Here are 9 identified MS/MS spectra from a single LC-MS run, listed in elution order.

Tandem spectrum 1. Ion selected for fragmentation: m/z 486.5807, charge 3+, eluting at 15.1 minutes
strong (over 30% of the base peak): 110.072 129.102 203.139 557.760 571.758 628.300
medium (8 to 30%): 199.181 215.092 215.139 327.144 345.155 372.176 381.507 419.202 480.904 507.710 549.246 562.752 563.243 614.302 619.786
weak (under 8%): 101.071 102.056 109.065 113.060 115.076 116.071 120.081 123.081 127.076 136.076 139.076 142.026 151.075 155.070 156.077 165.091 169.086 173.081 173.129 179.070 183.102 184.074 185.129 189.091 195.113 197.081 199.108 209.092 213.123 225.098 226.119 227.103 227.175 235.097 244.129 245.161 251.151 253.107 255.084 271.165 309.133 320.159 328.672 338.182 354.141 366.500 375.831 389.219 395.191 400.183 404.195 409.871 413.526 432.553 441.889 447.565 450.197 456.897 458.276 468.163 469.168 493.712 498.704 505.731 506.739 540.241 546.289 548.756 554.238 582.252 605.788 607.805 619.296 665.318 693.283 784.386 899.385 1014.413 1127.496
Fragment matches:
y2 +LA: 203.139
y7: 784.386
y11^2: 607.805
y12^2 +D: 665.318
b2 +KD: 244.129
b5 +SSK: 546.289
b7^2 +QD: 395.191
b10^2 +ESH: 571.758
b11^2 +L: 628.300
y2-18: 185.129
b2-18: 226.119
b2-17: 227.103
b4-18: 400.183
b6-18^2: 328.672
b10-18^2: 562.752
b10-17^2: 563.243
b11-18^2: 619.296
b11-17^2: 619.786
precursor-17^3: 480.904
int SHL: 338.182
int ESH: 354.141
int DESH: 469.168
imm. Q: 101.071
imm. E: 102.056
imm. H: 110.072
Best hit: KDSSKQDESHLLA (confident)
Precursor error: +3.1 ppm; Intensity explained: 43%; Organism: Mus musculus; Order taken from the database: S3-K5, E8-H10, L12-A13

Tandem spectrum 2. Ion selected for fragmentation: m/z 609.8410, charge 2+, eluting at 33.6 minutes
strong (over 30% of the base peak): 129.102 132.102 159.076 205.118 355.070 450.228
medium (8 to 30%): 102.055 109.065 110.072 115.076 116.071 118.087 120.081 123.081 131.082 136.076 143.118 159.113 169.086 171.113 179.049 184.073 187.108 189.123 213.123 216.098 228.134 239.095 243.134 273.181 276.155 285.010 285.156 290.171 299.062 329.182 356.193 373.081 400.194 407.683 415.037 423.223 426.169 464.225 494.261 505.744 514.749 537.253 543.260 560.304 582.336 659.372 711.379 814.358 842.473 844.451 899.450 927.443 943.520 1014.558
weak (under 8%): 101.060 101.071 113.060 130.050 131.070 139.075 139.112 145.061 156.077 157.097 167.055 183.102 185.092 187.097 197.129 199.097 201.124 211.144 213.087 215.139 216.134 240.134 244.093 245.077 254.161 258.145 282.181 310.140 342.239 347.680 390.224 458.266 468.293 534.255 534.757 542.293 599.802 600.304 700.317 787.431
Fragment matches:
y1 +V: 118.087
y2 +S: 205.118
y3 +A: 276.155
b2 +SK: 216.134
b6: 560.304
b7 +V: 659.372
b8 +Q: 787.431
b9 +G: 844.451
b10 +V: 943.520
b11 +A: 1014.558
y2-18: 187.108
y3-18: 258.145
b6-18: 542.293
imm. Q: 101.071
Best hit: SKTSGVVQGVASV (fairly confident)
Precursor error: +4.8 ppm; Intensity explained: 15%; Organism: Mus musculus; Order taken from the database: S1-K2, T3-V6

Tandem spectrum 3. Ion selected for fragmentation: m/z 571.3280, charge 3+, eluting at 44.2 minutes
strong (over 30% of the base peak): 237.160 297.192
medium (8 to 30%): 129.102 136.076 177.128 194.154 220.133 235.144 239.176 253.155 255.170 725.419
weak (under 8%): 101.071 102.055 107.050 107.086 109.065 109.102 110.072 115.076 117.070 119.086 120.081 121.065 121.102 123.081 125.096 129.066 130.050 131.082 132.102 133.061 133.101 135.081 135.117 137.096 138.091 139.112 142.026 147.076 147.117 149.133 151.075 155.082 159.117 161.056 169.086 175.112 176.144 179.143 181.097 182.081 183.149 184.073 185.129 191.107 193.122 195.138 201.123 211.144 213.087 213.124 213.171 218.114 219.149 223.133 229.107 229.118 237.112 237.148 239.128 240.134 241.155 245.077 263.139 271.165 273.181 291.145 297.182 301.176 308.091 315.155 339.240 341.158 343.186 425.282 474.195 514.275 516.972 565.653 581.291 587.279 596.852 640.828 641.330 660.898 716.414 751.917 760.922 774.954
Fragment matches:
y1 +I: 132.102
y7^2: 425.282
y10^2 +VDE: 596.852
y11^2 +K: 660.898
y12^2 +E: 725.419
y13^2 +V: 774.954
y13^3: 516.972
b2 +YV: 263.139
y12-18^2: 716.414
a2: 235.144
precursor-17^3: 565.653
imm. E: 102.055
imm. Y: 136.076
Best hit: YVEKVDELKKKYGI (fairly confident)
Precursor error: +3.8 ppm; Intensity explained: 13%; Organism: Mus musculus; Order taken from the database: V5-E7, L8-G13

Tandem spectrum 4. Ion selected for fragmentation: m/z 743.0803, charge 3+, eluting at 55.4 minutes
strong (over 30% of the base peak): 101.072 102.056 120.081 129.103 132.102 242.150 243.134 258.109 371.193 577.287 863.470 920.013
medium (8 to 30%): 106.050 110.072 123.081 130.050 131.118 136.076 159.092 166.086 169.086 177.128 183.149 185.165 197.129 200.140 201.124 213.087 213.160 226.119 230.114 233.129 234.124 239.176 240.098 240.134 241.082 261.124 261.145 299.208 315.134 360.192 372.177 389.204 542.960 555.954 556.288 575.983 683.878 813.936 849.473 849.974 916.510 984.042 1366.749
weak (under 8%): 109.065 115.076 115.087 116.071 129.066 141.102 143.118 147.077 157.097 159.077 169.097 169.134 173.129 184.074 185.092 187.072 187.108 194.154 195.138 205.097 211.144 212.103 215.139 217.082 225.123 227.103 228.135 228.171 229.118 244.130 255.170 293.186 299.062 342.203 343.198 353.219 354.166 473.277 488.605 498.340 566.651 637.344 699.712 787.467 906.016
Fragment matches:
y1 +L: 132.102
y2 +E: 261.145
y3 +Q: 389.204
b2 +VK: 228.171
b3 +D: 343.198
b12: 1366.749
b12^2: 683.878
b14^2 +PY: 813.936
b15^2 +V: 863.470
b16^2 +I: 920.013
b17^2 +Q: 984.042
y2-18: 243.134
y3-18: 371.193
y3-17: 372.177
b2-17: 211.144
int AGP: 226.119
int PYV: 360.192
int PYVI: 473.277
imm. Q: 101.072
imm. E: 102.056
imm. H: 110.072
imm. Y: 136.076
Best hit: VKDKAGPHKEIYPYVIQEL (fairly confident)
Precursor error: +6.4 ppm; Intensity explained: 38%; Organism: Mus musculus; Order taken from the database: V1-K2, K4-Y12, P13-Y14

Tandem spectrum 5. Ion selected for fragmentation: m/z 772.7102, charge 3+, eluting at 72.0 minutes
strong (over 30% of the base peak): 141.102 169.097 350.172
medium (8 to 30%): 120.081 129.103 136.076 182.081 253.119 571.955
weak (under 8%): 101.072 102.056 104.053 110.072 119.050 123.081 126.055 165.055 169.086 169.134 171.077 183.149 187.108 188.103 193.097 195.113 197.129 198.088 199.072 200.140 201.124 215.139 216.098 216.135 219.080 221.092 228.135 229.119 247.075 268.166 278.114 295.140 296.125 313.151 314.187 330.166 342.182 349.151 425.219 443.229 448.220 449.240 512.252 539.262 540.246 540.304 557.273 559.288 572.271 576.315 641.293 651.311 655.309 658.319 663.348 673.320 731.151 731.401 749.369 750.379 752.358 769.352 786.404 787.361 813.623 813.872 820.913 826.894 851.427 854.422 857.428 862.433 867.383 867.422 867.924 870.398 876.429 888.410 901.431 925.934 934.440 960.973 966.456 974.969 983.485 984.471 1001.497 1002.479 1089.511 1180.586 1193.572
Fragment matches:
y1 +Y: 182.081
y2 +A: 253.119
y3 +P: 350.172
y4 +V: 449.240
y18^2: 1002.479
b2 +QS: 216.098
b3 +P: 313.151
b5 +PF: 557.273
b6 +T: 658.319
b7 +E: 787.361
b8 +T: 888.410
b9 +L: 1001.497
b17^2: 934.440
b2-18: 198.088
b2-17: 199.072
b3-18: 295.140
b3-17: 296.125
b5-18: 539.262
b5-17: 540.246
b6-17: 641.293
b7-18: 769.352
b9-18: 983.485
b9-17: 984.471
b17-17^2: 925.934
b18-18^2: 974.969
a1: 101.072
a2: 188.103
int PA-28: 141.102
int PA: 169.097
int VP-28: 169.134
int GY-28: 193.097
int PP: 195.113
int VP: 197.129
int QV-28: 200.140
int LD-28: 201.124
int TL: 215.139
int SK: 216.135
int GY: 221.092
int QV: 228.135
int LD: 229.119
int VPA: 268.166
int TLD: 330.166
int PPF: 342.182
int GYQ: 349.151
int PPFT: 443.229
int GYQV: 448.220
int PPFTE: 572.271
int PPFTET: 673.320
imm. E: 102.056
imm. F: 120.081
imm. Y: 136.076
Best hit: QSPPFTETLDTSSKGYQVPAY (confident)
Precursor error: +5.6 ppm; Intensity explained: 71%; Organism: Mus musculus; Order taken from the database: Q1-S2, P4-F5, D10-Q17

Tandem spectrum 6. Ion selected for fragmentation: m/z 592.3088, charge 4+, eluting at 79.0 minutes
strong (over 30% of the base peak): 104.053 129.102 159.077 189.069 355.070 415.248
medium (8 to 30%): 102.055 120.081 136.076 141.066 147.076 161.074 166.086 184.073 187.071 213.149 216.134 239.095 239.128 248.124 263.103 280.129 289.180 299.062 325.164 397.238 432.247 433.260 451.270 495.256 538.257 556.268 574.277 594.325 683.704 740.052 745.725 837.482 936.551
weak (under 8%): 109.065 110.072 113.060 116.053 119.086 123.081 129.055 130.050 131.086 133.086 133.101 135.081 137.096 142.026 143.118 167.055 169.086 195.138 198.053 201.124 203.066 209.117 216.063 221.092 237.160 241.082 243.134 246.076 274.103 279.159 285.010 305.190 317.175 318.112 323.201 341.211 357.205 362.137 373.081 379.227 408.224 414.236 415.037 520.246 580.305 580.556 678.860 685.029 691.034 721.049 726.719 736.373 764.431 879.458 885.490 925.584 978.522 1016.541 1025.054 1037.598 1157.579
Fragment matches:
y1 +F: 166.086
y2 +N: 280.129
y3 +K: 408.224
y4 +S: 495.256
y5 +V: 594.325
y7 +GI: 764.431
y8 +D: 879.458
y19^2: 1025.054
y19^3: 683.704
y20^3 +E: 726.719
y21^3 +G: 745.725
b2 +MG: 189.069
b3 +E: 318.112
y2-17: 263.103
y4-18^2: 239.128
y19-17^2: 1016.541
a2: 161.074
int GES: 274.103
imm. E: 102.055
imm. M: 104.053
imm. F: 120.081
Best hit: MGESDDSILRLAKADGIVSKNF (fairly confident)
Precursor error: +4.8 ppm; Intensity explained: 30%; Organism: Mus musculus; Order taken from the database: S4-A14, G16-I17

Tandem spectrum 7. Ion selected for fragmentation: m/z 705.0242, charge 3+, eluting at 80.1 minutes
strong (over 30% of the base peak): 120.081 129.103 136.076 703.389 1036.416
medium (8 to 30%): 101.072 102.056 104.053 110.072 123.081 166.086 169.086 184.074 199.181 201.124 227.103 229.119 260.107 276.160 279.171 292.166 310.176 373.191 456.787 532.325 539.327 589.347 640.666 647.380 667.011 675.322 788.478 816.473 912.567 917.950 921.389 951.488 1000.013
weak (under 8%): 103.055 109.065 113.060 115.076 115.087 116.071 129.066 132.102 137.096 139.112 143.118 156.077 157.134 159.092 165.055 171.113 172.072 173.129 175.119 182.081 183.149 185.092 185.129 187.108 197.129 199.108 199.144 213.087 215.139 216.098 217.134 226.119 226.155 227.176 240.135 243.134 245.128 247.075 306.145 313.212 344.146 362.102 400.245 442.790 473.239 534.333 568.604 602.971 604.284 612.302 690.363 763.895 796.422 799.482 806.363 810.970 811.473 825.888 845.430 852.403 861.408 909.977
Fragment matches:
y1 +F: 166.086
y2 +L: 279.171
y9^2: 539.327
b6: 604.284
b7 +A: 675.322
b8 +M: 806.363
b9 +D: 921.389
b10 +D: 1036.416
b15^2: 825.888
b16^2 +A: 861.408
b17^2 +L: 917.950
b16-18^2: 852.403
a1: 102.056
int GAM: 260.107
int MDD: 362.102
imm. M: 104.053
imm. F: 120.081
Best hit: ERGGFGAMDDPFKNKALLF (confident)
Precursor error: +2.1 ppm; Intensity explained: 24%; Organism: Mus musculus; Order taken from the database: E1-G6, P11-K15

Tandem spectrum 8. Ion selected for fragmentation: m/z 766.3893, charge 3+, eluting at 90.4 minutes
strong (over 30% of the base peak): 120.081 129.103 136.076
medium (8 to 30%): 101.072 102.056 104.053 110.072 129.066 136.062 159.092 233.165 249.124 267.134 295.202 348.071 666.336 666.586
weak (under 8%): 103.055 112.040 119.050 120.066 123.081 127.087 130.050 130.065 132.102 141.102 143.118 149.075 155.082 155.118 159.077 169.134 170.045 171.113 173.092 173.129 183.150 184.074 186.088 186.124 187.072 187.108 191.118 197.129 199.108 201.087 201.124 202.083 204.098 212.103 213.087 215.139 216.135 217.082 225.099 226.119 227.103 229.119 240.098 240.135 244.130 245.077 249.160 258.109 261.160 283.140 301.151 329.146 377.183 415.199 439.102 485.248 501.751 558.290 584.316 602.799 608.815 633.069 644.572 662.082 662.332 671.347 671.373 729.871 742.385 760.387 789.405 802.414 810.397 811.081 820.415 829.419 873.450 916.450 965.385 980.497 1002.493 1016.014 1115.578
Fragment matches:
y1 +T: 120.066
y2 +F: 267.134
b2 +NS: 202.083
b3 +V: 301.151
b5 +KE: 558.290
b6 +I: 671.373
b7 +M: 802.414
b8 +A: 873.450
b9 +E: 1002.493
b9^2: 501.751
b10 +I: 1115.578
b14^2: 789.405
b18^2: 980.497
b19^2 +A: 1016.014
y1-18: 102.056
y2-18: 249.124
y4-18: 377.183
b2-18: 184.074
b3-18: 283.140
b15-17^2: 829.419
precursor-18^3: 760.387
int EGA-18: 240.098
int EGA: 258.109
imm. M: 104.053
imm. F: 120.081
imm. Y: 136.076
Best hit: NSVKEIMAEIYKNGPVEGAFT (confident)
Precursor error: +2.2 ppm; Intensity explained: 39%; Organism: Mus musculus; Order taken from the database: N1-S2, K4-E5, Y11-G14, P15-G18

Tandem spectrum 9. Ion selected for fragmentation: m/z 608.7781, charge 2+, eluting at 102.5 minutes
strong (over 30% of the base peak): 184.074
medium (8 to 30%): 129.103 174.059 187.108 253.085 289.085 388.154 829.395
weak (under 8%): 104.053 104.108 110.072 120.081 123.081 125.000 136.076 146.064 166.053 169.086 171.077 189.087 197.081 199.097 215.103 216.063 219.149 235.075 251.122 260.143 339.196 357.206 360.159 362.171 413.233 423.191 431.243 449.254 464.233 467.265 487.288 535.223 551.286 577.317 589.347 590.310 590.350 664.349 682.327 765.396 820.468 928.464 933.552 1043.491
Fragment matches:
y1 +M[+15.9949]: 166.053
y2 +S: 253.085
y4 +GL: 423.191
y5 +K: 551.286
y6 +M: 682.327
y7 +F: 829.395
y8 +V: 928.464
y9 +D: 1043.491
b1 +[+42.0106]-M: 174.059
b2 +D: 289.085
b3 +V: 388.154
b4 +F: 535.223
y2-64: 189.087
y2-18: 235.075
y5-64: 487.288
y7-64: 765.396
a1: 146.064
a3: 360.159
int DVF: 362.171
int FMKG: 464.233
imm. M: 104.053
imm. F: 120.081
Best hit: [+42.0106]-MDVFMKGLSM[+15.9949] (confident)
Precursor error: +6.5 ppm; Intensity explained: 40%; Organism: Mus musculus; Order taken from the database: G7-L8

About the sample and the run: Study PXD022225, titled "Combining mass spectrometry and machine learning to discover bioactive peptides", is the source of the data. Biological source: Mus musculus. Note that the peptides were measured with no protease digestion. Fragment ions were generated by HCD.